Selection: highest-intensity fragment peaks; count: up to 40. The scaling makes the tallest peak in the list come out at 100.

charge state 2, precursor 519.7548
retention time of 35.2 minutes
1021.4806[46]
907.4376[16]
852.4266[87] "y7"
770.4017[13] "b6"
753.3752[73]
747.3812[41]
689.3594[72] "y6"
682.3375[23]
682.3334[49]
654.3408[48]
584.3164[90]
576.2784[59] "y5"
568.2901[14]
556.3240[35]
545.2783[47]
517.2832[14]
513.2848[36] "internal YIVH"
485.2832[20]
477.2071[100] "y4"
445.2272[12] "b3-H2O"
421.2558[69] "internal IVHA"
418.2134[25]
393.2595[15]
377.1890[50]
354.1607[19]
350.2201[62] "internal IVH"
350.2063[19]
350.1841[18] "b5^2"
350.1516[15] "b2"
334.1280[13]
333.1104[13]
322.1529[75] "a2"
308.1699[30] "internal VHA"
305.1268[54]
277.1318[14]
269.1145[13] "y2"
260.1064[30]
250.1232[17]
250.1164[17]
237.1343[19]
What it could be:
* WYIVHAYS - high
Elemental formula: C52H67N11O12
Calculated monoisotopic mass: 1037.4971 Da
Precursor error: -1.9 ppm
Explained intensity: 45%
Backbone bonds with an ion: 6 of 7
Taxon: Caulobacter vibrioides
Cleavage: one end was not made by the enzyme
Stretches of unproven order: Y7-S8

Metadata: The sample material stems from Caulobacter vibrioides NA1000. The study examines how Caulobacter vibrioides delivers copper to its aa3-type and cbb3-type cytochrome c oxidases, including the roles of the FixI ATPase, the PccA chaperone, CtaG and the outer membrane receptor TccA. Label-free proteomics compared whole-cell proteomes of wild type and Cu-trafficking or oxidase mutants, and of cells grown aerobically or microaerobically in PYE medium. Sample conditions: strain: NA1000; material: whole cells. Digest: trypsin. Acquisition was done on timsTOF Pro.